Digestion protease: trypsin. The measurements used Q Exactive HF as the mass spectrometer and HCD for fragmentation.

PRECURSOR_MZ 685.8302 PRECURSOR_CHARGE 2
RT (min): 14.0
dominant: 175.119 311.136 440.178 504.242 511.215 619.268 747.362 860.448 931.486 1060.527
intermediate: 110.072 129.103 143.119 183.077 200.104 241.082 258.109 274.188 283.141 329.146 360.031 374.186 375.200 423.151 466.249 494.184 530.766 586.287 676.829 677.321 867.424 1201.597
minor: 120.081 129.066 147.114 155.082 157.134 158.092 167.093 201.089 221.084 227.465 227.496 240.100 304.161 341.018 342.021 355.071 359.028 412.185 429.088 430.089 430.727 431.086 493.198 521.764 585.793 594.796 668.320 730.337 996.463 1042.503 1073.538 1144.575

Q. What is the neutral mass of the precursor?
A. In daltons, 1369.646, from (m/z − 1.00728) × 2.

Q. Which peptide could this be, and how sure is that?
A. (pyro)-QAQEAIKDEAER
P(correct): 99%

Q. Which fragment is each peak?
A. a2 at 155.08 | y1-NH3 at 158.09 | y1 at 175.12 | b2 at 183.08 | int(AQ) at 200.10 | int(EA) at 201.09 | int(QE-H2O) at 240.10 | int(QE) at 258.11 | a3 at 283.14 | y2 at 304.16 | b3 at 311.14 | int(AQE) at 329.15 | y6^2 at 374.19 | y3 at 375.20 | a4 at 412.19 | b4-NH3 at 423.15 | y7^2 at 430.73 | b4 at 440.18 | y8^2 at 466.25 | b5-NH3 at 494.18 | y4 at 504.24 | b5 at 511.22 | y9-H2O^2 at 521.76 | y9^2 at 530.77 | y10-H2O^2 at 585.79 | y10-NH3^2 at 586.29 | y10^2 at 594.80 | y5 at 619.27 | p-H2O^2 at 676.83 | p-NH3^2 at 677.32 | y6-NH3 at 730.34 | y6 at 747.36 | y7 at 860.45 | b8 at 867.42 | y8 at 931.49 | b9 at 996.46 | y9 at 1060.53

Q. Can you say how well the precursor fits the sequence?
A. Calculation gives m/z 685.8310, hence an error of -1.1 ppm.